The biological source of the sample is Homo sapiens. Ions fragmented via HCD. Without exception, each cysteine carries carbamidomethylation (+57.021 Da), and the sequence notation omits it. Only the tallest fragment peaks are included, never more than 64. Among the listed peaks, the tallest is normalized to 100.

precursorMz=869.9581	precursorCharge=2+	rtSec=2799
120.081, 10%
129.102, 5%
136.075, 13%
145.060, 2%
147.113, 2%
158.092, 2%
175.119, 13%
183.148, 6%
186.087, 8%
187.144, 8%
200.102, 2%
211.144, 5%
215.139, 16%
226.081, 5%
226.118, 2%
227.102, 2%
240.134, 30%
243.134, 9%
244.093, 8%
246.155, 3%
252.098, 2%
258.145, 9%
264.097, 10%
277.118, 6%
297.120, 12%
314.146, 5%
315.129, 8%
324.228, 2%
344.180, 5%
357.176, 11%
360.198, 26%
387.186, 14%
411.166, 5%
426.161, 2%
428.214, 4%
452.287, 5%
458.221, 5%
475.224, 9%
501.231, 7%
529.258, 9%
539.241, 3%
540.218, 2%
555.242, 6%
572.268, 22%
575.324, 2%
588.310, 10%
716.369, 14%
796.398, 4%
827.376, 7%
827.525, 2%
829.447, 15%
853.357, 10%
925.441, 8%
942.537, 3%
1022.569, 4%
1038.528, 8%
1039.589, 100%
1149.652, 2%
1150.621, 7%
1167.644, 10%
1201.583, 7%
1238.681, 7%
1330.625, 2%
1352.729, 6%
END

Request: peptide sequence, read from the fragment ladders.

The precursor appears at m/z 869.9581 with charge 2+; its neutral mass is 1737.902 Da.

Here is the y series, read from the C-terminus and starting from water plus a proton (19.018):
y1 175.119: +156.101 = R
y2 246.155: +71.036 = A
y3 360.198: +114.043 = N
y4 475.224: +115.026 = D
y5 588.310: +113.086 = L/I
y6 716.369: +128.059 = Q
y7 829.447: +113.078 = L/I
y8 942.537: +113.090 = L/I
y9 1039.589: +97.052 = P
y10 1167.644: +128.055 = Q
y11 1238.681: +71.037 = A
y12 1352.729: +114.048 = N
MH+ exceeds the last y ion by 386.18, corresponding to a gap, left open

Take a proton (1.007) as the start and read the b series from the N-terminus:
b? 145.060: +144.053 = tentatively G + S, order unknown
b? 258.145: +113.085 = L/I
b? 387.186: +129.041 = E
b? 501.231: +114.045 = N
b? 572.268: +71.037 = A

So far the sequence reads [gap 144.053]LENAQPLLQLDNAR, with masses in place of the unread parts. L stands for leucine or isoleucine, which have the same mass.

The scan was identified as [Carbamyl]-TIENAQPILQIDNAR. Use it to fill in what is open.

[Carbamyl]-T weighs 144.053, for the gap of 144.053.
Its calculated mass is 1737.901 Da, and the precursor gives 1737.902.

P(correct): 99%
Ions assigned: y9+ = 1039.589 | b2-H2O+ = 240.134 | y3+ = 360.198 | b5+ = 572.268 | int. IE-CO = 215.139 | y7+ = 829.447 | b3+ = 387.186 | y6+ = 716.369 | y1+ = 175.119 | int. ENA-H2O = 297.120 | int. IEN = 357.176 | y10+ = 1167.644 | y5+ = 588.310 | b2+ = 258.145 | y4+ = 475.224 | int. IE = 243.134 | int. EN = 244.093 | int. NA = 186.087 | int. ENA = 315.129 | y11+ = 1238.681 | y10-NH3+ = 1150.621 | b4+ = 501.231 | b5-NH3+ = 555.242 | y12+ = 1352.729 | int. PI-CO = 183.148 | int. EN-H2O = 226.081 | int. NAQ = 314.146 | int. QPIL = 452.287 | int. PI = 211.144 | y9-NH3+ = 1022.569 | int. IENA = 428.214 | y2+ = 246.155 | y8+ = 942.537 | b1+ = 145.060 | int. AQ = 200.102 | y1-NH3+ = 158.092 | int. PIL = 324.228 | y10-H2O++ = 575.324 | y10-H2O+ = 1149.652 | int. QP = 226.118